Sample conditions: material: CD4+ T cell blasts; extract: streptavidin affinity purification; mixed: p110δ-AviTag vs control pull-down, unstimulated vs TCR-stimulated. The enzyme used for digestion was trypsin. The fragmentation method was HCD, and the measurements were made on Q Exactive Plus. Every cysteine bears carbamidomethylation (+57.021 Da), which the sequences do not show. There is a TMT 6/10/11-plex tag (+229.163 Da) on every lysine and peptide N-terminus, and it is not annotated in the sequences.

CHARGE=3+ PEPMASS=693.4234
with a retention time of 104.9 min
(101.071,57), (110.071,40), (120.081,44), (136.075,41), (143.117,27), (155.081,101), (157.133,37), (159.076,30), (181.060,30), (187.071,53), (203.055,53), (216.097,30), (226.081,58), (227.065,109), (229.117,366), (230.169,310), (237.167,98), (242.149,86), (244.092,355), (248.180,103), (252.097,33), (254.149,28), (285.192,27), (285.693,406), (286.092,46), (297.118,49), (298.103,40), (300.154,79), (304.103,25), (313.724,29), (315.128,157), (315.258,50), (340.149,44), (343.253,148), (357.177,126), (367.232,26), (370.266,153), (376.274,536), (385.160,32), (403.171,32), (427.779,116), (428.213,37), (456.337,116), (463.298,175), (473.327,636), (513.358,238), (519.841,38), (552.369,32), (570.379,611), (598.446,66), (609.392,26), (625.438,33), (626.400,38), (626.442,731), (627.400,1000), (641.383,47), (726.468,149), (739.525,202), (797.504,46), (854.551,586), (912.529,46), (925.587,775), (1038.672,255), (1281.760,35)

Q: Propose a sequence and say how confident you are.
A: ILGIIDAIQDAVGPPK
Estimated confidence: very strong

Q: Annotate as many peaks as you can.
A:
101.071  Imm-Q
155.081  int. GP
159.076  int. DA-28
187.071  int. DA
216.097  int. QD-28
229.117  int. ID
230.169  tag ion
237.167  y2^2
242.149  int. IQ
244.092  int. QD
254.149  int. VGP
285.693  y3^2
300.154  int. IDA
315.128  int. QDA
315.258  a1
343.253  b1
357.177  int. IQD
376.274  y1
428.213  int. DAIQ
456.337  b2
473.327  y2
513.358  b3
552.369  y3-18
570.379  y3
598.446  a4
609.392  y4-18
626.442  b4
627.400  y4
726.468  y5
739.525  b5
797.504  y6
854.551  b6
912.529  y7
925.587  b7
1038.672  b8
1281.760  b10